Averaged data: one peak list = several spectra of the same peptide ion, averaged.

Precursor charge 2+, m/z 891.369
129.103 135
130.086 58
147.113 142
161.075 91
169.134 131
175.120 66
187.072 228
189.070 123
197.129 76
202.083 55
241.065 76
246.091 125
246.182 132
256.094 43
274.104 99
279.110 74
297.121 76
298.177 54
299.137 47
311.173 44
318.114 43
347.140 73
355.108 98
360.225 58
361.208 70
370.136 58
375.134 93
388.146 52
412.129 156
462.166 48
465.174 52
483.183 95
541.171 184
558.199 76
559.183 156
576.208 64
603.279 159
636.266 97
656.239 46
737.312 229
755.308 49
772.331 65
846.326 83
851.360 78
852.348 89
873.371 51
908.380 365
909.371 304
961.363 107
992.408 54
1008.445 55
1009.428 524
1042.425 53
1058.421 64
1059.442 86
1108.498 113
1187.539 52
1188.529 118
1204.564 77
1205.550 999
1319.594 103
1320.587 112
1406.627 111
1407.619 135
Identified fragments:
y1 147.113
y2 246.182
y3 361.208
y5 636.266
y6 737.312
y7 851.360
y8 908.380
y9 1009.428
y10 1108.498
y11 1205.550
y11 2+ 603.279
y12 1320.587
y13 1407.619
b2 189.070
b3 246.091
b4 375.134
b5 462.166
y1-H2O 129.103
y1-NH3 130.086
y9-NH3 992.408
y11-H2O 1187.539
y11-NH3 1188.529
b6-H2O 559.183
b7-H2O 656.239
b8-H2O 755.308
a2 161.075
a4 347.140
int(PV-CO) 169.134
int(GE) 187.072
int(PV) 197.129
int(GES-H2O) 256.094
int(GES) 274.104
int(PVT) 298.177
int(MGE) 318.114
y8 13C 909.371
Proposed peptides:
  GMGESN[Deamidated]PVTGNTC[Carbamidomethyl]DN[Deamidated]VK	high
Formula: C69H112N20O31S2
Calculated monoisotopic mass: 1780.7244 Da
Intensity explained: 70%
Source protein: Outer membrane protein A (ompA, P0A910)
Organism: Escherichia coli
Order not fixed by the main ion series: G1-M2, C13-D14

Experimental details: Biological source: Escherichia coli. Fragmentation: HCD.